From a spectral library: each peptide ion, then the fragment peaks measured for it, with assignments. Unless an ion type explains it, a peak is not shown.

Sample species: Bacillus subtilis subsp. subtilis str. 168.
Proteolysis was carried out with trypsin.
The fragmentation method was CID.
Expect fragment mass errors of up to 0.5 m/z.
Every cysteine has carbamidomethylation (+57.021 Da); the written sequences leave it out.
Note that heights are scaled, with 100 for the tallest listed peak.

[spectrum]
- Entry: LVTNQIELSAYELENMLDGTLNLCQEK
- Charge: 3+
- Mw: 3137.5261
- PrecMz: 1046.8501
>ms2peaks
(547.32,14) = y4-NH3+
(556.51,14) = b5+
(564.33,71) = y4+
(669.69,37) = b6+
(677.51,34) = y5+
(768.54,18) = y13++
(791.56,100) = y6+
(792.57,24) = y6+ isotope
(904.62,64) = y7+
(905.73,33) = y7+ isotope
(911.75,37) = b8+
(925.14,51) = b16++
(998.65,21) = b9+
(1005.83,36) = y8+
(1006.86,20) = y8+ isotope
(1035.65,28) = y17++
(1052.65,19) = b10-NH3+
(1062.70,65) = y9+
(1063.69,30) = y9+ isotope
(1069.81,25) = b10+
(1070.87,19) = b10+ isotope
(1159.77,16) = y10-H2O+
(1171.44,19) = y20++
(1177.80,41) = y10+
(1178.71,28) = y10+ isotope
(1232.81,27) = b11+
(1272.80,15) = y11-H2O+
(1288.26,36) = b23++
Certainty: 99%